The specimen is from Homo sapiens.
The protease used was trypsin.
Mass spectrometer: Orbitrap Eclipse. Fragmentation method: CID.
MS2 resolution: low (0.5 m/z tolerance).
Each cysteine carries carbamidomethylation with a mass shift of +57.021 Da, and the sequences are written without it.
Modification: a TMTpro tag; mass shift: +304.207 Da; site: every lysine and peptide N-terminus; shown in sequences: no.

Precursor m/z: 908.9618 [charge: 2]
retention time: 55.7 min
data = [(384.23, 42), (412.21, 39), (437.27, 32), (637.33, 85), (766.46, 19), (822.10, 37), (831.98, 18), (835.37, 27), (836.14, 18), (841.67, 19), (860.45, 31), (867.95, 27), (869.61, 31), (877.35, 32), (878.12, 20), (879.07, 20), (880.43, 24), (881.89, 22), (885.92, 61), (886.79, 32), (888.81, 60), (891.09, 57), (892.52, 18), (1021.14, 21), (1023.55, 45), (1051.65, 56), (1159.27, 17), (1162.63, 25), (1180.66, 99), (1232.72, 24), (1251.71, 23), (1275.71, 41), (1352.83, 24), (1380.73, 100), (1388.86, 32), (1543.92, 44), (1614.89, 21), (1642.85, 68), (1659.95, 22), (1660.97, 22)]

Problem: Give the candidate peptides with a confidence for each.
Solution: DFASRGIEM[+15.9949]SEVR
Assignment confidence: high
Next best: none

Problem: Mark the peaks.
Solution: y5 = 637.33 | y6 = 766.46 | b12^2 = 822.10 | b7 = 1051.65 | b8-H2O or y10-NH3 = 1162.63 | b8 = 1180.66 | y11-H2O = 1232.72 | y12-NH3 = 1380.73 | b11 = 1543.92 | a12 = 1614.89 | b12 = 1642.85

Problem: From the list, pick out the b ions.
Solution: b7, b8, b11 and b12.

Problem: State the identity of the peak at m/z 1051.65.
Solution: Identity of m/z 1051.65: b7 - the first 7 residues (DFASRGI), charge 1+.

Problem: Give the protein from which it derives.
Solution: Dihydrolipoyl dehydrogenase, mitochondrial (DLD, P09622), residues 105 to 117.